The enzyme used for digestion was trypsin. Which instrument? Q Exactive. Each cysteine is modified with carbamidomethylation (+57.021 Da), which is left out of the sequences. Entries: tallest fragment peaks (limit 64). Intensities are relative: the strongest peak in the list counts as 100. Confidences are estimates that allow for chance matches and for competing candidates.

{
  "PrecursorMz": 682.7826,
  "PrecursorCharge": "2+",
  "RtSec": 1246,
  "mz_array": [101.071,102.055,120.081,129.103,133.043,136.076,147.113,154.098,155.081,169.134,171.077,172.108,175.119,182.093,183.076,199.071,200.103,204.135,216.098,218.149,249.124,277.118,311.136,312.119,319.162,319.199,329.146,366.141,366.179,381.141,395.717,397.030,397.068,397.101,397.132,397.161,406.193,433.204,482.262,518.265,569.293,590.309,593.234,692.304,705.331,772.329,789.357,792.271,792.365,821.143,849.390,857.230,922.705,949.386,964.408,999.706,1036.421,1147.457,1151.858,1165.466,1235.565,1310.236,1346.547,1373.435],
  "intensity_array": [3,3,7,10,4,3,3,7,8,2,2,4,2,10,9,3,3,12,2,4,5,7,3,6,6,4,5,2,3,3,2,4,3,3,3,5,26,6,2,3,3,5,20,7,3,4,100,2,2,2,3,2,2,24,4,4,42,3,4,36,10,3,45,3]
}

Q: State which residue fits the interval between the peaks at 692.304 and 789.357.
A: Taking the difference yields 97.053, in agreement with proline (P), residue mass 97.053.

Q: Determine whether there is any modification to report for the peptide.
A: No, none.

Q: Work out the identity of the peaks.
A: 433.204 (y3), 593.234 (y4), 692.304 (y5), 789.357 (y6), 949.386 (y7), 1036.421 (y8), 1165.466 (y9), 200.103 (b2), 329.146 (b3), 772.329 (b7), 1147.457 (y9-H2O), 182.093 (b2-H2O), 183.076 (b2-NH3), 311.136 (b3-H2O), 312.119 (b3-NH3), 101.071 (a1), 172.108 (a2), 102.055 (immonium E), 133.043 (immonium C(cam))

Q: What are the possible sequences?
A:
- QAESCPVCREE (99%)